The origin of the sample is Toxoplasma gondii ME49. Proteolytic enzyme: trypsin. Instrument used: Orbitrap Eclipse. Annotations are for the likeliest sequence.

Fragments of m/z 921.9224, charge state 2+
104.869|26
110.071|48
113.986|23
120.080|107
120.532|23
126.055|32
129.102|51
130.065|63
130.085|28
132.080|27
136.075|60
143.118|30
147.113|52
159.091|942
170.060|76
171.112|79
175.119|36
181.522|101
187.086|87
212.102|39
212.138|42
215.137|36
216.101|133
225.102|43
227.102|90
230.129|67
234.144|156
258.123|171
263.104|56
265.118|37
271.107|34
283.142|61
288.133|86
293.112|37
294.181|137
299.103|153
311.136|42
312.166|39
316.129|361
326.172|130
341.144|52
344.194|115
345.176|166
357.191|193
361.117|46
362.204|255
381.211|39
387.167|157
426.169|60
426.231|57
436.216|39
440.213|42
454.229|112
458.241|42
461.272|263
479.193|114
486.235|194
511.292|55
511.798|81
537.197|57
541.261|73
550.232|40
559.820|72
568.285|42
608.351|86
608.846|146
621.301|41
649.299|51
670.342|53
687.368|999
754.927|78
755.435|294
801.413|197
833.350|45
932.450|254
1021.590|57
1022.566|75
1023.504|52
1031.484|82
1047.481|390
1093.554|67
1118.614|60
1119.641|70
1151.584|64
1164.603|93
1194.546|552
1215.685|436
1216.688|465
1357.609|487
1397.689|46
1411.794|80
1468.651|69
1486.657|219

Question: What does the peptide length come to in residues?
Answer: Number of residues: 15.

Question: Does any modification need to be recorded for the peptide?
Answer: No, nothing to report.

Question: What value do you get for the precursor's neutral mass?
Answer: 1841.830 Da [(m/z − 1.00728) × 2].

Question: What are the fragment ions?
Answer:
mz,ion
147.113,y1 +K
234.144,y2 +S
362.204,y3 +Q
461.272,y4 +V
687.368,y6 +PE
801.413,y7 +N
932.450,y8 +M
1047.481,y9 +D
1194.546,y10 +F
1357.609,y11 +Y
1486.657,y12 +E
171.112,b2 +VA
357.191,b3 +W
486.235,b4 +E
649.299,b5 +Y
129.102,y1-H2O
130.085,y1-NH3
344.194,y3-H2O
345.176,y3-NH3
670.342,y6-NH3
1468.651,y12-H2O
143.118,a2
458.241,a4
621.301,a5
212.102,NP internal
227.102,PE internal
230.129,AW-CO internal
258.123,AW internal
263.104,FD internal
265.118,EY-CO internal
288.133,WE-CO internal
293.112,EY internal
316.129,WE internal
326.172,PEV internal
341.144,NPE internal
361.117,DMN internal
387.167,AWE internal
426.169,YFD internal
440.213,NPEV internal
454.229,PEVQ internal
479.193,WEY internal
541.261,PEVQS internal
550.232,AWEY internal
120.080,immonium F
136.075,immonium Y
159.091,immonium W

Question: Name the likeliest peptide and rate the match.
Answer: VAWEYFDMNPEVQSK (firm)

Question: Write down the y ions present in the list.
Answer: y1, y2, y3, y4, y6, y7, y8, y9, y10, y11 and y12.

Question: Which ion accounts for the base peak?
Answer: At m/z 687.368: y6, corresponding to the last 6 residues (PEVQSK), charge 1+.